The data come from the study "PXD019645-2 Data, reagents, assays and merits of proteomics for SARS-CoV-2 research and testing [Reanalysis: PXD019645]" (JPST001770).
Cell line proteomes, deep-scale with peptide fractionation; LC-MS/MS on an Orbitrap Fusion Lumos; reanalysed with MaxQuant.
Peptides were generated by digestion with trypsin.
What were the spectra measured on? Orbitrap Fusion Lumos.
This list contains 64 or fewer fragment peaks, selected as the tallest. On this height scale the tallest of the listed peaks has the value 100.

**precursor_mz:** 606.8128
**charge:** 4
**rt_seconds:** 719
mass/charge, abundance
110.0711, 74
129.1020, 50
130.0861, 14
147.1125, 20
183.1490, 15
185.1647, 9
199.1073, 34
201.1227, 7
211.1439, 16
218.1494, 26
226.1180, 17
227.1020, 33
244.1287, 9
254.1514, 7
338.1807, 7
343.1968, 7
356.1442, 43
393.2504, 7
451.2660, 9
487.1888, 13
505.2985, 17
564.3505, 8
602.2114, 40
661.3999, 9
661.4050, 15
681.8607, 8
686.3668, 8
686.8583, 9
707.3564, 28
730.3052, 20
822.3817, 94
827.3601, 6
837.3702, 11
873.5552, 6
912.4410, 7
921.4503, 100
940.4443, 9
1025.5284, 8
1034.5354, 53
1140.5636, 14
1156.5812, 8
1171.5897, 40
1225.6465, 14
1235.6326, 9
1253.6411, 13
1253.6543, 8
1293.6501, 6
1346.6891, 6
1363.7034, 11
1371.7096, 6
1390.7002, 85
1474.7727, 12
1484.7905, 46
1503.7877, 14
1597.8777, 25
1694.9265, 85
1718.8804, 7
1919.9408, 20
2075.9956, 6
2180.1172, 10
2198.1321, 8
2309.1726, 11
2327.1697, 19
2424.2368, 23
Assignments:
| m/z | ion |
|---|---|
| 110.07 | imm(H) |
| 129.10 | y1-H2O |
| 130.09 | y1-NH3 |
| 147.11 | y1 |
| 183.15 | internal PL-CO |
| 199.11 | a2 |
| 201.12 | y2-NH3 |
| 211.14 | internal PL |
| 218.15 | y2 |
| 227.10 | b2 |
| 244.13 | internal DK |
| 338.18 | internal SLH |
| 356.14 | b3 |
| 451.27 | internal ISLH |
| 487.19 | b4 |
| 505.30 | y5 |
| 602.21 | b5 |
| 661.40 | internal PLISLH |
| 707.36 | y7 |
| 730.31 | b6 |
| 822.38 | y8 |
| 827.36 | b7 |
| 921.45 | y9 |
| 940.44 | b8 |
| 1034.54 | y10 |
| 1140.56 | b10 |
| 1171.59 | y11 |
| 1225.65 | a11 |
| 1235.63 | b11-H2O |
| 1253.64 | b11 |
| 1371.71 | y13 |
| 1390.70 | b12 |
| 1484.79 | y14 |
| 1503.79 | b13 |
| 1597.88 | y15 |
| 1694.93 | y16 |
| 1919.94 | b17 |
| 2076.00 | b19-H2O |
| 2180.12 | y20-H2O |
| 2198.13 | y20 |
| 2309.17 | y21-H2O |
| 2327.17 | y21 |
| 2424.24 | parent |
Putative IDs:
  PEEMDKPLISLHLVDSDSSLAK (0.99)
Molecular formula: C105H174N26O37S
Calculated monoisotopic mass: 2423.2254 Da
Precursor mass error: -1.4 ppm
Intensity explained: 87%
Order not shown by the fragments: S16-D17, S18-L20